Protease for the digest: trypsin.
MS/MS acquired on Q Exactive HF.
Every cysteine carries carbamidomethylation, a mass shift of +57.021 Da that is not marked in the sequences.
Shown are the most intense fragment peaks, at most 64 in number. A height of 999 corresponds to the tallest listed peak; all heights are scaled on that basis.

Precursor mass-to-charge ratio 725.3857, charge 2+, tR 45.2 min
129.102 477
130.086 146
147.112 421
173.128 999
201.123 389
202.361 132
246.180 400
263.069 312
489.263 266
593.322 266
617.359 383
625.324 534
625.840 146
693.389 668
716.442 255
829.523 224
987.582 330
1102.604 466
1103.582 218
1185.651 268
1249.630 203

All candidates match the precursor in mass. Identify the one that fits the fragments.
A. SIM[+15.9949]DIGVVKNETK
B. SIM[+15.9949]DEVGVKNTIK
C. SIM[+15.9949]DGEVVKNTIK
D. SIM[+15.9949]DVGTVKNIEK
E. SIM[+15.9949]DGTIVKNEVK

Pick E, SIM[+15.9949]DGTIVKNEVK.

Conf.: confident
Labelled peaks: a2 at 173.13 | y11++ at 625.32 | y1-H2O at 129.10 | y10 at 1102.60 | y1 at 147.11 | y2 at 246.18 | b2 at 201.12 | y5 at 617.36 | y9 at 987.58 | int M[+15.9949]D at 263.07 | y4 at 489.26 | y11-CH4SO++ at 593.32 | y7 at 829.52 | y11 at 1249.63 | y1-NH3 at 130.09